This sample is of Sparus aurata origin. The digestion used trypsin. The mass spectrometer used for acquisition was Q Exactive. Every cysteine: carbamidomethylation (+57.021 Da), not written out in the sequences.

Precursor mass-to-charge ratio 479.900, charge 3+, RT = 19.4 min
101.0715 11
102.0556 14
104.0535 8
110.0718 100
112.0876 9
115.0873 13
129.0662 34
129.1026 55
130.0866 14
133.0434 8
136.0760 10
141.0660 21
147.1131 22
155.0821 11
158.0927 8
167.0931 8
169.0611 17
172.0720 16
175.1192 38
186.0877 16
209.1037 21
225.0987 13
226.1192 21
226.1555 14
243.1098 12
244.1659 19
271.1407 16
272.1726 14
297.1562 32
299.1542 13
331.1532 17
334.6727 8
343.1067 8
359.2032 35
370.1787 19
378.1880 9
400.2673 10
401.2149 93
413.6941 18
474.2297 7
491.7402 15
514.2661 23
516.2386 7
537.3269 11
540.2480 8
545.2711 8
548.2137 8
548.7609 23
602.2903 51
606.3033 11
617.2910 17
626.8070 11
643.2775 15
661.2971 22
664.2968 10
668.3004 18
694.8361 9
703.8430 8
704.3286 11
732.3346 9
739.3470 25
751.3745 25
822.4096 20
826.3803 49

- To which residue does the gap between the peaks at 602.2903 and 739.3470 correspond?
  For a gap of 137.0567, the match is histidine (H), with residue mass 137.0589.

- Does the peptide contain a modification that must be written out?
  No, none.

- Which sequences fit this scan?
  ANGVNGVSHGADSPR (99%)

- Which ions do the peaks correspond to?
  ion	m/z
immonium H	110.0718
immonium R-NH3	112.0876
a2	158.0927
b2-NH3	169.0611
y1	175.1192
b2	186.0877
b3-H2O	225.0987
b3	243.1098
internal-NGV	271.1407
y2	272.1726
y3	359.2032
y7(2+)	370.1787
y8(2+)	413.6941
y4	474.2297
y10(2+)	491.7402
b12(2+)	540.2480
y5	545.2711
y11(2+)	548.7609
y6	602.2903
y13(2+)	626.8070
y7	739.3470
y8	826.3803